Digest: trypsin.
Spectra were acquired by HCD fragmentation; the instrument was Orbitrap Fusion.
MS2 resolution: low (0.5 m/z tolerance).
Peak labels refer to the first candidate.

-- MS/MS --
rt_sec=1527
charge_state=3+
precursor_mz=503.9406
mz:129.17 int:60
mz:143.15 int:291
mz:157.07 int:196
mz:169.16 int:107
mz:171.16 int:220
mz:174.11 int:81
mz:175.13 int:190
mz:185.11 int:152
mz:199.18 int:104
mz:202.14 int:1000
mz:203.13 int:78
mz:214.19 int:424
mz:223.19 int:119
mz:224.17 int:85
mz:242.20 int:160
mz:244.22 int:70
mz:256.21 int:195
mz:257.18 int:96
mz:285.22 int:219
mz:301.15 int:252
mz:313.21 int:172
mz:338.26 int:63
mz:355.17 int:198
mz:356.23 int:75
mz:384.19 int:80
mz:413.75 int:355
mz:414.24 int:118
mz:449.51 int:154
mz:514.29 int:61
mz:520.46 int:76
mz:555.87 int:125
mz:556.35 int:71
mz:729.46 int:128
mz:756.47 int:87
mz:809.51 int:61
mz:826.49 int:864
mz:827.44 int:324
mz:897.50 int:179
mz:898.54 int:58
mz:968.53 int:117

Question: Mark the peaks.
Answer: b2 = 202.14; y7 = 826.49; y7^2 = 413.75; y7 13C = 827.44; b3 = 301.15; y8 = 897.50; y8^2 = 449.51; b2-NH3 = 185.11; y6 = 729.46; y11^2 or b12^2 = 555.87; y9 = 968.53; a2 = 174.11; y10^2 = 520.46; y2 = 244.22; y4 = 514.29; y7-NH3 = 809.51; y1-H2O = 129.17; y8 13C = 898.54

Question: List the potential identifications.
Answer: SNVVAAAAPSQNRPK (0.99)

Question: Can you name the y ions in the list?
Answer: y2, y4, y6, y7, y8, y9 and y10.